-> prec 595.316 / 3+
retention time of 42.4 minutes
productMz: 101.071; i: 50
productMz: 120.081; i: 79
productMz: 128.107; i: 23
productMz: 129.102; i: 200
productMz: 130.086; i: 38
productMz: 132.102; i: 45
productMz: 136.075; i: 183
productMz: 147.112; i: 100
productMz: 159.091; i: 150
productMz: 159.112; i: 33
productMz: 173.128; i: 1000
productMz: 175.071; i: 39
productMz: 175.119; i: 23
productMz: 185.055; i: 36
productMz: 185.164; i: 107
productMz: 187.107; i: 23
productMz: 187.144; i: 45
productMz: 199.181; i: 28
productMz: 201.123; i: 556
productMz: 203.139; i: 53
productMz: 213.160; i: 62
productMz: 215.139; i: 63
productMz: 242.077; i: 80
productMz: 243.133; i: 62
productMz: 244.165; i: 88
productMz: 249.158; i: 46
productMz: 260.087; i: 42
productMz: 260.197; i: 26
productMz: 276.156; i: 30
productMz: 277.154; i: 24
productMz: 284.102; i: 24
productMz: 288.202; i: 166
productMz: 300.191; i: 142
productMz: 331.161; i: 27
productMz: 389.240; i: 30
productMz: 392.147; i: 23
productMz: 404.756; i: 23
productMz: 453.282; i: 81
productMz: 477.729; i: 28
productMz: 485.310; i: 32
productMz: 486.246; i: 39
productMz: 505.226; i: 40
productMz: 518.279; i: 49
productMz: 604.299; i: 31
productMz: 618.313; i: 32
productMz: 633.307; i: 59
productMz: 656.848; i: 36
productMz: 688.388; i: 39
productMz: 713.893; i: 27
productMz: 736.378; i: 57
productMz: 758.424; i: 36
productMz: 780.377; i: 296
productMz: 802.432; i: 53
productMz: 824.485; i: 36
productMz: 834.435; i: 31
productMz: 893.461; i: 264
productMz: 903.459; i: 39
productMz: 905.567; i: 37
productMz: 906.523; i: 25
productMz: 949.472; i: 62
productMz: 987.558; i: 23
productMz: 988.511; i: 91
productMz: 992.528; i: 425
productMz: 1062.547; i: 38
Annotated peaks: 147.112 [y1]; 260.197 [y2]; 159.112 [y3^2]; 404.756 [y7^2]; 453.282 [y8^2]; 656.848 [y11^2]; 260.087 [b3]; 129.102 [y1-18]; 130.086 [y1-17]; 300.191 [y3-17]; 185.055 [b2-18]; 242.077 [b3-18]; 175.071 [a2]; 101.071 [imm. Q]; 136.075 [imm. Y]
Candidate peptides:
#1 DSGVLYEDPHIQIGIK (probable, 90%)
Modifications: none; Formula: C80H126N20O26; Monoisotopic mass: 1782.9152 Da; Matched intensity: 19%; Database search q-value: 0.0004

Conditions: The analysed material came from Arabidopsis thaliana. Conditions of this sample: material: anthers; time: flower stage 12-15; genotype: wild type; extract: anti-FLAG immunoprecipitation. Digestion enzyme: trypsin. Acquired on LTQ with HCD.